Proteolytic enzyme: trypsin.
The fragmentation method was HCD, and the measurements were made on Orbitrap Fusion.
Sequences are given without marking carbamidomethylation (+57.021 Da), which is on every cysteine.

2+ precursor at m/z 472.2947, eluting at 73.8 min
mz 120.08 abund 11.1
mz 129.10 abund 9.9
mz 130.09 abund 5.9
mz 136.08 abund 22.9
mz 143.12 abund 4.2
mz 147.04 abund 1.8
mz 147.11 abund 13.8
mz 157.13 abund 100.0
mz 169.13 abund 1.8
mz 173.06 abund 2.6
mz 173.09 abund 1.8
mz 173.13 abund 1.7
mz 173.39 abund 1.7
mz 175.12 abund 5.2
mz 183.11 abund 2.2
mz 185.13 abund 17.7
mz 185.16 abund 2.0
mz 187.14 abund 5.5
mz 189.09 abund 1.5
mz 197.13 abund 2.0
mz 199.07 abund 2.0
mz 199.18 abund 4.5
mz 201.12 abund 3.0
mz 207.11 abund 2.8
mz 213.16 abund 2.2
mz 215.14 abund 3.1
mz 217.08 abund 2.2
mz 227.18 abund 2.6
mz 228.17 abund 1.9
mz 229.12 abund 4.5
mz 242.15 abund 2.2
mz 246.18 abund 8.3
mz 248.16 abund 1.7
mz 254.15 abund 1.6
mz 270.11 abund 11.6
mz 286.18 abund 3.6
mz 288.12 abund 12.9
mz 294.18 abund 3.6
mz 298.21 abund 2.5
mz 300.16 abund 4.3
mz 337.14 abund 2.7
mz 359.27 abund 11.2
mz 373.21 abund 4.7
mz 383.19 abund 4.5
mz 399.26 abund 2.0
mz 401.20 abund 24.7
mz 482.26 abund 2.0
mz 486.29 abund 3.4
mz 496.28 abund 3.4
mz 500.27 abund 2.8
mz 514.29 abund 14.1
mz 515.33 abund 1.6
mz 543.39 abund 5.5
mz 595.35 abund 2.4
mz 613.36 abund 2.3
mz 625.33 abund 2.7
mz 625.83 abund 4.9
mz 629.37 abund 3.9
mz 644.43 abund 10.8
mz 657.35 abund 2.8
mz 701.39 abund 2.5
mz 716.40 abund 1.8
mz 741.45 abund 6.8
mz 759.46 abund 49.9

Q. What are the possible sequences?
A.
1) AIDTAILVK, probability 0.99

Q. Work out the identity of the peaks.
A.
ion	m/z
y1	147.11
y2	246.18
y3	359.27
y5	543.39
y6	644.43
y7	759.46
b2	185.13
b3	300.16
b4	401.20
y1-H2O	129.10
y1-NH3	130.09
y2-H2O	228.17
y7-H2O	741.45
b4-H2O	383.19
a2	157.13
a4	373.21
int TA	173.09
int LV-CO	185.16
int DT-CO	189.09
int DT-H2O	199.07
int IL-CO	199.18
int ID-CO	201.12
int LV	213.16
int DT	217.08
int IL	227.18
int ID	229.12
int DTA-H2O	270.11
int TAI	286.18
int DTA	288.12
int AIL	298.21
int TAIL	399.26

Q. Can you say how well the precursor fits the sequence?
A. The computed m/z is 472.2948; the error is therefore -0.1 ppm.

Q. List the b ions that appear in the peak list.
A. b2, b3 and b4.

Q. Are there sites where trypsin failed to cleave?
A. Zero missed sites.